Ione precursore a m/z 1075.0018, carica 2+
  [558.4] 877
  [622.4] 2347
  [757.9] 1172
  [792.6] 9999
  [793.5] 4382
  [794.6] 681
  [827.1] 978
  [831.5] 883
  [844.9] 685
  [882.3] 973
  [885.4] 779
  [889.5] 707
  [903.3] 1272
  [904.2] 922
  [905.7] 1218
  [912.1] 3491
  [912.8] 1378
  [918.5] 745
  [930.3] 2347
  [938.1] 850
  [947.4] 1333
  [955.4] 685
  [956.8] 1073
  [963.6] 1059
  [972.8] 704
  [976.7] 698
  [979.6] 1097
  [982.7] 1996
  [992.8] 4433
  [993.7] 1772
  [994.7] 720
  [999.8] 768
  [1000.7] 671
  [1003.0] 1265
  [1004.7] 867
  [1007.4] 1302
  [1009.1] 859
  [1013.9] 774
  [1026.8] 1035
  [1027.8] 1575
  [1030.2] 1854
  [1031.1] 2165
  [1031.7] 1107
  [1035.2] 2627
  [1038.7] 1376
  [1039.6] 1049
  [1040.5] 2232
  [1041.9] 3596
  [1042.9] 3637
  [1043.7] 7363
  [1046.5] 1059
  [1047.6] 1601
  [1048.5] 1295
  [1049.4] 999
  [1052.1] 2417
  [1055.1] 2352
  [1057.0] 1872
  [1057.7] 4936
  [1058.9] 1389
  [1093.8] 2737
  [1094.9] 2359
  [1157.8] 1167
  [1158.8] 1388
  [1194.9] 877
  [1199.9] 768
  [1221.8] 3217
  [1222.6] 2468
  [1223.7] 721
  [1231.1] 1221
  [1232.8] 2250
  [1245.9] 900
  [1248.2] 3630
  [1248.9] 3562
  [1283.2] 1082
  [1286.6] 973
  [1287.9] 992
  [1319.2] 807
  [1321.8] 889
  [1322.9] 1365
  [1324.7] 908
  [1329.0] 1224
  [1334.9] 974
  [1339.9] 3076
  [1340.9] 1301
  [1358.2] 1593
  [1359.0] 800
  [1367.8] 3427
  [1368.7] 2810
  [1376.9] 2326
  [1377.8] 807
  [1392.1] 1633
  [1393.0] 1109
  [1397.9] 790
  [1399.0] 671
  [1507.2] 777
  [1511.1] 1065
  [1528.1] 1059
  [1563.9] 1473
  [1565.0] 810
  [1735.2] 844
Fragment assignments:
622.4  y5
792.6  y7 +GL
905.7  y8 +I
992.8  y9 +S
1093.8  y10 +T
1221.8  y11 +Q
1334.9  y12 +L
1563.9  y15 +GDG
982.7  y21 2+
1157.8  b14
1038.7  b13-H2O
1339.9  b16-H2O
1397.9  b17-NH3
558.4  a8
793.5  y7 M+1
993.7  y9 M+1
1094.9  y10 M+1
1340.9  b16-H2O M+1
1399.0  b17-NH3 M+1
1565.0  y15 M+1
Likeliest peptide: ANASAGGGGDGLQTSIGLGQDM(+15.99)R
Assignment confidence: 99%
Also possible: nothing close
PTMs: oxidation on M22 | Formula: C84H141N29O35S | Intensity explained: 28% | Bonds covered: 9 of 22

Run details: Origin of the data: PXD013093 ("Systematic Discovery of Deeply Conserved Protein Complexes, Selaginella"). In terms of species, the sample is from Selaginella moellendorffii. Conditions of this sample: run type: fraction series; material: green tissue; extract: native protein extract, size exclusion chromatography; fraction: SEC fraction 06. Proteins were digested with trypsin. Instrument for these spectra: Orbitrap Fusion Lumos. The fragment scans are low resolution (about ±0.5 m/z).